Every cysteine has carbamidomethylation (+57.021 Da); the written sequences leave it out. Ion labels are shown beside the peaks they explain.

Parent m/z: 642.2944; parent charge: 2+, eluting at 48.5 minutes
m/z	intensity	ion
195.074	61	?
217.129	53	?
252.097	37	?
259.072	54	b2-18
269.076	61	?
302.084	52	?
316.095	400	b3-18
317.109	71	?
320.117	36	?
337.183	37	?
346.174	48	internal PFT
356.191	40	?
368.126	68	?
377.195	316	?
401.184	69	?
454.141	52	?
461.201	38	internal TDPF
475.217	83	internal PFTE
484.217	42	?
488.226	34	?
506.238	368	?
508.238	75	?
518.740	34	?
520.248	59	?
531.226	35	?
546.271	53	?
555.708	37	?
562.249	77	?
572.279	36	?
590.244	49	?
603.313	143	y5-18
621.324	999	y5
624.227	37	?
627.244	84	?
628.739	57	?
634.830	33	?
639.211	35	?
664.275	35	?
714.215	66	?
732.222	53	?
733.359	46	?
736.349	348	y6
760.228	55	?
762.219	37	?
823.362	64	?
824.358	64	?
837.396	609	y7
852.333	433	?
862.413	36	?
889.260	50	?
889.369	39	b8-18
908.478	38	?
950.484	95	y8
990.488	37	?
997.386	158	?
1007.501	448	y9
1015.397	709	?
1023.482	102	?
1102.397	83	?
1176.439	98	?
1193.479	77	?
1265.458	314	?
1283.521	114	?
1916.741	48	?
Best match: EM(+15.99)GLTDPFTEK
Certainty: very strong, 99%
Monoisotopic mass: 1282.5751 Da
Precursor mass error: -0.7 ppm
Cleavages seen: 5 of 10
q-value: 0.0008
Stretches of unproven order: E1-M2, P7-K11

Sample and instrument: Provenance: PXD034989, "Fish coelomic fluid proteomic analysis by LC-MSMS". The digesting enzyme was trypsin. Analysis was carried out on timsTOF Pro.